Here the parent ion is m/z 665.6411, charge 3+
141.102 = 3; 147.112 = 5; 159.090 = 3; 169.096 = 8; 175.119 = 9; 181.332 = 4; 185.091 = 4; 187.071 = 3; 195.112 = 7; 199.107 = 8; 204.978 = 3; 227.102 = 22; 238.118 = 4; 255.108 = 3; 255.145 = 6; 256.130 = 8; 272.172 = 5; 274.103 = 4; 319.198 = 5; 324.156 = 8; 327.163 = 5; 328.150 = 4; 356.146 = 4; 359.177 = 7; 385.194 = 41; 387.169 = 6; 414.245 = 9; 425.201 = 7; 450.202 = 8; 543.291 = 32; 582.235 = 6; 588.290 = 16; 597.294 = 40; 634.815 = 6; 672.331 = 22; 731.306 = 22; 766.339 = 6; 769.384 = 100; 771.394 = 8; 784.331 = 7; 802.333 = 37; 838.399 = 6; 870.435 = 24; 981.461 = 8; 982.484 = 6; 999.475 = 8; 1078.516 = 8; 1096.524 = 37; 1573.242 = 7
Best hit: APSAMSADAPPETPEEAAPR
Confidence in the match: confident, 99%
PTMs: none | Calculated mass: 1993.9051 Da | Mass error: -1.8 ppm | Share of listed intensity explained: 87% | Source protein: Uncharacterized protein (B9G79_10965, A0A1Z3N9B5) | Species: Bdellovibrio bacteriovorus | Measured neutral mass: 1993.901 Da | Residues the ladder does not order: A1-P2, M5-D8
Matched peaks: 769.38: y7; 385.19: y7(2+); 597.29: y11(2+); 1096.52: y10; 802.33: b9; 543.29: y5; 870.44: y8; 672.33: y6; 227.10: internal-PE; 731.31: b8; 588.29: y11-H2O(2+); 414.25: y4; 175.12: y1; 999.48: y9; 981.46: y9-H2O; 169.10: b2; 199.11: internal-TP; 1078.52: y10-H2O; 256.13: b3; 324.16: internal-PPE; 425.20: internal-PPET; 195.11: internal-PP; 784.33: b9-H2O; 255.15: y2-NH3; 387.17: internal-PSAM; 272.17: y2; 327.16: b4; 274.10: internal-SAD; 238.12: b3-H2O; 356.15: internal-PEE; 185.09: internal-PS; 328.15: y6-NH3(2+); 141.10: a2; 187.07: internal-AD

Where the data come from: Conditions of this sample: organism: Bdellovibrio bacteriovorus; material: cells; extract: whole cell extract; method: Q Exactive, HCD, 120 min gradient. Digestion was done with trypsin. Precursor fragmentation: HCD.